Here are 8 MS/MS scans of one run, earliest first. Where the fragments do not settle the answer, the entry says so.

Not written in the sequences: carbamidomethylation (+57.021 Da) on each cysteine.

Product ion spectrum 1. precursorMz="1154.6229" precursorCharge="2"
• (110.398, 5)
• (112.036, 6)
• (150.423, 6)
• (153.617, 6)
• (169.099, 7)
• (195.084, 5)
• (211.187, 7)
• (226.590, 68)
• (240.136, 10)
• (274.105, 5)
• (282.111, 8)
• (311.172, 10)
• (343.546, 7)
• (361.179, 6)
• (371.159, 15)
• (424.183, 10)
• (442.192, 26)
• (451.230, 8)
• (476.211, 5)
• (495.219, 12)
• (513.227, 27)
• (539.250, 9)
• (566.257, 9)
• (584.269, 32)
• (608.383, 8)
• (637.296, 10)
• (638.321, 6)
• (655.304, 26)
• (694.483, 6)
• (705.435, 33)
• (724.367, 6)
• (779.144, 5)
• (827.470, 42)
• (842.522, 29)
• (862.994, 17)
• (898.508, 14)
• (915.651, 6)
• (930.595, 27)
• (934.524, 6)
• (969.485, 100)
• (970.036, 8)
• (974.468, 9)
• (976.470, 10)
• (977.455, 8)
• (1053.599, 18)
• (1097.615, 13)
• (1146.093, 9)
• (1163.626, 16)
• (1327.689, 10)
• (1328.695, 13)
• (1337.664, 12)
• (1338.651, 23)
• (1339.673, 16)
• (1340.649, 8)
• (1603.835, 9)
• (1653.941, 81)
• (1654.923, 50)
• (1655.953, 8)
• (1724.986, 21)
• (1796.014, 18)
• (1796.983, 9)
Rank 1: DSPAAAAAPD[Dehydrated]GATATKPKPPPIGPK
P(correct): 25%
Alternatives: DSPAAAAAPDGAT[Dehydrated]ATKPKPPPIGPK (5%); DSPAAAAAPDGATAT[Dehydrated]KPKPPPIGPK (5%)
Explained peaks for the first candidate: 608.383: y(6), 705.435: y(7), 930.595: y(9), 1653.941: y(17), 827.470: y(17)(2+), 1724.986: y(18), 862.994: y(18)(2+), 1796.014: y(19), 898.508: y(19)(2+), 1053.599: y(23)(2+), 371.159: b(4), 442.192: b(5), 513.227: b(6), 584.269: b(7), 655.304: b(8), 977.455: b(12), 1603.835: b(18), 282.111: b(3)-18, 424.183: b(5)-18, 495.219: b(6)-18, 566.257: b(7)-18, 637.296: b(8)-18, 1146.093: precursor-17(2+), 169.099: internal PA, 240.136: internal PAA, 311.172: internal PAAA

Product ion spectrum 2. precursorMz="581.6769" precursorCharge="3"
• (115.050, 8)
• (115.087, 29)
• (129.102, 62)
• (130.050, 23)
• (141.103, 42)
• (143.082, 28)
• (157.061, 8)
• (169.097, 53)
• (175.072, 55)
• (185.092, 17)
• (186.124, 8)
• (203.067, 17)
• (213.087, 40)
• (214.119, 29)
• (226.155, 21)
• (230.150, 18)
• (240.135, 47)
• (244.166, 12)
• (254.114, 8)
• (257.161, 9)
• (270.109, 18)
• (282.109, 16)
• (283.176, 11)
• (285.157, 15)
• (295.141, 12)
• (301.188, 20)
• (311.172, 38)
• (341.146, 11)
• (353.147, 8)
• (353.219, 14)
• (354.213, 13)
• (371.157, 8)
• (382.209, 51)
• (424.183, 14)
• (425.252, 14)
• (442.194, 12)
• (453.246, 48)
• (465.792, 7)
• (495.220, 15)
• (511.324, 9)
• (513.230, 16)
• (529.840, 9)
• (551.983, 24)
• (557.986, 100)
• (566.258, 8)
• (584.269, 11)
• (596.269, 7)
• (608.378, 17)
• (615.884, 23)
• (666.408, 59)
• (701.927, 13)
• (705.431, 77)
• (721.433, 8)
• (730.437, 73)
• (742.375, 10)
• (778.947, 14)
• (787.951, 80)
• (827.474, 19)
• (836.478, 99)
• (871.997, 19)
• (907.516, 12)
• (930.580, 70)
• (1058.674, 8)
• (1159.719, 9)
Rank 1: none found

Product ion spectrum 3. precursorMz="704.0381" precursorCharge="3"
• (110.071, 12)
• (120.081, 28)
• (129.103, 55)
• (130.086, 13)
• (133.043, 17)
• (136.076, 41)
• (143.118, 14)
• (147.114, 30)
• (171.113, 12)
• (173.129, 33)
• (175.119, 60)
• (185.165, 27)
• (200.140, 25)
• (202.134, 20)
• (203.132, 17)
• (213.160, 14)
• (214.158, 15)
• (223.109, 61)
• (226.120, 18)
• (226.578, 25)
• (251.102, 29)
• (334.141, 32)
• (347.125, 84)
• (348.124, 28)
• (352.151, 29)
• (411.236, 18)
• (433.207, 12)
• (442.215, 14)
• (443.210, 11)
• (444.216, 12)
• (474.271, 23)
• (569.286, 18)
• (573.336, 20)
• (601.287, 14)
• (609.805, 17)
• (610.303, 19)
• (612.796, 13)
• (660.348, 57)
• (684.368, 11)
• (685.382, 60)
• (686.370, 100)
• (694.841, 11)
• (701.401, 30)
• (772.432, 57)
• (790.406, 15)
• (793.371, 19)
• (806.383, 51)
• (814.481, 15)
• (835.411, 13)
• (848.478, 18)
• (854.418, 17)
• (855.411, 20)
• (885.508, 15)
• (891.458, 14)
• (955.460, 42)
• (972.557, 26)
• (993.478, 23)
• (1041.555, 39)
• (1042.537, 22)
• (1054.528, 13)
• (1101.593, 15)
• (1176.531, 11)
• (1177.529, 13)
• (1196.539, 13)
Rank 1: KHGNVQLACESLAQVALDR as its M+1 isotope
P(correct): 99%
Cleavages seen: 9 of 18; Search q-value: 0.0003
Explained peaks: 175.119: y(1), 474.271: y(4), 573.336: y(5), 701.401: y(6), 772.432: y(7), 885.508: y(8), 972.557: y(9), 1101.593: y(10), 848.478: b(8), 569.286: b(10)(2+), 612.796: b(11)(2+), 684.368: y(6)-17, 110.071: imm(H), 133.043: imm(C(cam))

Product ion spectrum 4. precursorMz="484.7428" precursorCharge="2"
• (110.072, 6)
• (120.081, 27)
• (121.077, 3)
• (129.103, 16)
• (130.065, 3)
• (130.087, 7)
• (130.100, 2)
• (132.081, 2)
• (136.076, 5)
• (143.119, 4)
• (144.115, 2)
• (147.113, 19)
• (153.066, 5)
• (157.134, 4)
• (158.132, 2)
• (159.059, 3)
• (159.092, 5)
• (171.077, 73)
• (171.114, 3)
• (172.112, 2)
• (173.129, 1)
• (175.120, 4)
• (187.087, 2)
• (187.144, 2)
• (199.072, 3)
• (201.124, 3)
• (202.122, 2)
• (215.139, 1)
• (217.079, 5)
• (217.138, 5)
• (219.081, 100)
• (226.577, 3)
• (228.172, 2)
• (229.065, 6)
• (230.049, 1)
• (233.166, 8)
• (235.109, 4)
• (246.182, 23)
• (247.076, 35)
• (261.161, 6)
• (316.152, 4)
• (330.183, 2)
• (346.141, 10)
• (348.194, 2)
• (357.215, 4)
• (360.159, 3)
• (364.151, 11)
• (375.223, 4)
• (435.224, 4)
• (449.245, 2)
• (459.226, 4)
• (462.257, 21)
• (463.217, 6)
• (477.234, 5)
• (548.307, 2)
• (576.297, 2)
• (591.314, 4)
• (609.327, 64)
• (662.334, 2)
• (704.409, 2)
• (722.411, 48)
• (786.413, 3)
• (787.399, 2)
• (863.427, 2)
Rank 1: DMIFSEVK
P(correct): 99%
Cleavages seen: 6 of 7; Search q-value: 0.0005
Explained peaks: 147.113: y(1), 246.182: y(2), 375.223: y(3), 462.257: y(4), 609.327: y(5), 722.411: y(6), 247.076: b(2), 360.159: b(3), 129.103: y(1)-18, 130.087: y(1)-17, 228.172: y(2)-18, 357.215: y(3)-18, 591.314: y(5)-18, 229.065: b(2)-18, 219.081: a(2), 233.166: internal IF-28, 235.109: internal FS, 261.161: internal IF, 316.152: internal SEV, 330.183: internal IFS-18, 346.141: internal FSE-18, 348.194: internal IFS, 364.151: internal FSE, 463.217: internal FSEV, 477.234: internal IFSE, 120.081: imm(F)

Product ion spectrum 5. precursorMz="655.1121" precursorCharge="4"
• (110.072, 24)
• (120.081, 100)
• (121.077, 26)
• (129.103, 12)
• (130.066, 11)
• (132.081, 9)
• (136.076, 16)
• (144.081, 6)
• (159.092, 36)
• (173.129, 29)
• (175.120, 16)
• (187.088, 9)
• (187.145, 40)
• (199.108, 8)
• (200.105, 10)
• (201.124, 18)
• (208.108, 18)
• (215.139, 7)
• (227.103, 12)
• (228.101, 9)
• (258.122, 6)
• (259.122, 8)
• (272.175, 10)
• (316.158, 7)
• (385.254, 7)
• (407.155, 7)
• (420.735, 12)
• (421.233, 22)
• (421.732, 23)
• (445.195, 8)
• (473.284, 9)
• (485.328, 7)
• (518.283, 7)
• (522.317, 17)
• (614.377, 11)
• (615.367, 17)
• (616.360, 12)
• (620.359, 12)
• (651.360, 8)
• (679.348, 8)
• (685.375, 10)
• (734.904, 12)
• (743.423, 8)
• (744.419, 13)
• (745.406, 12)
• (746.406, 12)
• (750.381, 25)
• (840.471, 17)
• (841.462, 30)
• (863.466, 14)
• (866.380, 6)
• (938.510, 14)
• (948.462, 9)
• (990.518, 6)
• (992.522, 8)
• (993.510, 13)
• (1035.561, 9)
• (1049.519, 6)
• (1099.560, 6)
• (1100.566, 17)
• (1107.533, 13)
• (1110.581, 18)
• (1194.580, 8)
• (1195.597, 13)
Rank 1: KLVCAAFVHLTEVLPSSIEPHLR as its M+1 isotope
P(correct): 90%
Cleavages seen: 7 of 22; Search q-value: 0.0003
Explained peaks: 175.120: y(1), 522.317: y(4), 651.360: y(5), 938.510: y(8), 1035.561: y(9), 518.283: y(9)(2+), 685.375: b(12)(2+), 734.904: b(13)(2+), 110.072: imm(H), 120.081: imm(F)

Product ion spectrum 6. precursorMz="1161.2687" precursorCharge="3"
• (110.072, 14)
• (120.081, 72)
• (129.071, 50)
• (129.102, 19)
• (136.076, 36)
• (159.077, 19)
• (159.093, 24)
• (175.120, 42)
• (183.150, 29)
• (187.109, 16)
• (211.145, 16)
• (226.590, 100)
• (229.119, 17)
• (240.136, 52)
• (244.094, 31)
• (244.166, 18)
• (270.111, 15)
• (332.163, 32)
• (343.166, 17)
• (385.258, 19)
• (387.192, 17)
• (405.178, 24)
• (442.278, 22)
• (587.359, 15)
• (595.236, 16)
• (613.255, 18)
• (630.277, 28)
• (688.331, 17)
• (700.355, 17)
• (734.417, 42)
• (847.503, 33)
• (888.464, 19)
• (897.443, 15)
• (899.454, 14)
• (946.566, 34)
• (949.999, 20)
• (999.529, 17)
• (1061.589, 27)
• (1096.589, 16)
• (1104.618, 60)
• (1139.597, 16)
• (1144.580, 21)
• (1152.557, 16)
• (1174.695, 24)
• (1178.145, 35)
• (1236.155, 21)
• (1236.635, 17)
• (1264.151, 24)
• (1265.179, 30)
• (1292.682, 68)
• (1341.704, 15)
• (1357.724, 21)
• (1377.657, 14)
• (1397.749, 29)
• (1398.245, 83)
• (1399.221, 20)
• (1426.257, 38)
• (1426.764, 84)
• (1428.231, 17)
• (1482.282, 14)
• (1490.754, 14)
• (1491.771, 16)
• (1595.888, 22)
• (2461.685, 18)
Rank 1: ASVENEGPLGGDFPIVTSDGHNILDVIFTTPIR as its M+1 isotope
P(correct): 99%
Cleavages seen: 20 of 32; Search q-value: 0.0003
Explained peaks: 175.120: y(1), 385.258: y(3), 587.359: y(5), 734.417: y(6), 847.503: y(7), 946.566: y(8), 1061.589: y(9), 1174.695: y(10), 1595.888: y(14), 949.999: y(17)(2+), 999.529: y(18)(2+), 1104.618: y(20)(2+), 1178.145: y(21)(2+), 1264.151: y(23)(2+), 1292.682: y(24)(2+), 1397.749: y(26)(2+), 1426.257: y(27)(2+), 1490.754: y(28)(2+), 159.077: b(2), 387.192: b(4), 630.277: b(6), 897.443: b(9), 1482.282: y(28)-17(2+), 240.136: b(3)-18, 613.255: b(6)-17, 183.150: internal PL-28, 187.109: internal SV, 211.145: internal PL, 229.119: internal VE, 244.094: internal EN, 110.072: imm(H), 120.081: imm(F), 1398.245: y(26)(2+) 13C, 1426.764: y(27)(2+) 13C

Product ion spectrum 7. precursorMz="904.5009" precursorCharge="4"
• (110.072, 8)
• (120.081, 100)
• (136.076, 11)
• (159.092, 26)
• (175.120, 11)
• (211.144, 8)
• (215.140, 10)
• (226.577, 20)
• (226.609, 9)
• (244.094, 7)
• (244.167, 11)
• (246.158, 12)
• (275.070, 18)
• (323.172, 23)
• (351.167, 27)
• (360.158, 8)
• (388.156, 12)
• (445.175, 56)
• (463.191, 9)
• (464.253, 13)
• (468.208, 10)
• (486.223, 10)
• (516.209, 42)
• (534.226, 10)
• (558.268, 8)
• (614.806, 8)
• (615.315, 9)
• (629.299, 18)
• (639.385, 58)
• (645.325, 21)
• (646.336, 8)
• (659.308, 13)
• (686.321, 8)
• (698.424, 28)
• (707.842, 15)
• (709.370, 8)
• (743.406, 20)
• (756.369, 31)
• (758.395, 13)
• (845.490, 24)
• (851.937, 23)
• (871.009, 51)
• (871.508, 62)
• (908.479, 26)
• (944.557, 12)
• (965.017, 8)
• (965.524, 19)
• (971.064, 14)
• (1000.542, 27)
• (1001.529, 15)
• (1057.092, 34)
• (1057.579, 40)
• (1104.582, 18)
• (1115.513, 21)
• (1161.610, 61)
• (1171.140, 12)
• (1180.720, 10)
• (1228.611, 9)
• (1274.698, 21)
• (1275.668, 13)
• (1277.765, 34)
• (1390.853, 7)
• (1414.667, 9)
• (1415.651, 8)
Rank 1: FSDGHIVPDFIADFISIPN[Ammonia-loss]GVLPPVLKPGVDISR
P(correct): 35%
Explained peaks: 175.120: y(1), 743.406: y(7), 871.508: y(8), 1180.720: y(11), 1277.765: y(12), 639.385: y(12)(2+), 1390.853: y(13), 871.009: y(17)(2+), 971.064: y(19)(2+), 756.369: b(7), 1115.513: b(10), 558.268: b(10)(2+), 1228.611: b(11), 614.806: b(11)(2+), 1414.667: b(13), 707.842: b(13)(2+), 351.167: internal PN[Ammonia-loss]GV, 360.158: internal PDF, 464.253: internal PN[Ammonia-loss]GVL, 659.308: internal PDFIAD, 110.072: imm(H), 120.081: imm(F)

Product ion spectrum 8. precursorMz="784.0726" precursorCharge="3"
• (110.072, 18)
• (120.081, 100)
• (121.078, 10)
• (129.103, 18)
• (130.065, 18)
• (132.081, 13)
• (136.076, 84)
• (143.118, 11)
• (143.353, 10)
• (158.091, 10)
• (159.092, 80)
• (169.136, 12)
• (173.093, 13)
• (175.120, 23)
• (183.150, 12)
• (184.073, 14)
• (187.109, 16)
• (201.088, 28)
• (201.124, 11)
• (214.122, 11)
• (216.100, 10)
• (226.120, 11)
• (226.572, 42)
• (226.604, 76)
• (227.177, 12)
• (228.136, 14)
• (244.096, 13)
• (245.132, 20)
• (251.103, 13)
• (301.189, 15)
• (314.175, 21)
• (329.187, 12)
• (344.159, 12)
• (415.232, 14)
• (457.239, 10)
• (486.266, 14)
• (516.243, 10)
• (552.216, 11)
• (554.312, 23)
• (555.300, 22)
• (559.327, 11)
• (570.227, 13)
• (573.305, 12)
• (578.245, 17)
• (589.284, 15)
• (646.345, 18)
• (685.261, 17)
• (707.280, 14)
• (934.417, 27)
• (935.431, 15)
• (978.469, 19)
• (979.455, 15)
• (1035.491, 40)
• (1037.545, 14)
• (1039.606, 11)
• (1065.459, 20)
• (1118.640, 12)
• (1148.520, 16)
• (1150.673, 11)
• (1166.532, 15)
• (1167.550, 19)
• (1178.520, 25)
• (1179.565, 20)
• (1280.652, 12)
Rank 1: EAIIATVLQMLMGGGGSFSAGGPGK as its M+1 isotope
P(correct): 85%
Cleavages seen: 9 of 24; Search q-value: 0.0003
Explained peaks: 301.189: y(3), 415.232: y(5), 486.266: y(6), 573.305: y(7), 978.469: y(12), 1035.491: y(13), 1166.532: y(14), 201.088: b(2), 314.175: b(3), 129.103: y(1)-18, 187.109: y(2)-17, 1148.520: y(14)-18, 173.093: a(2), 216.100: internal SAG, 120.081: imm(F)

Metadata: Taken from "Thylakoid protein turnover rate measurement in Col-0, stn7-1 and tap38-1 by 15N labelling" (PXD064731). Organism: Arabidopsis thaliana. Conditions of this sample: strain: Col-0; genotype: wild type; treatment: 15N metabolic labelling. Digestion: trypsin. Fragmentation was carried out by HCD, with Orbitrap Exploris 240 as the instrument.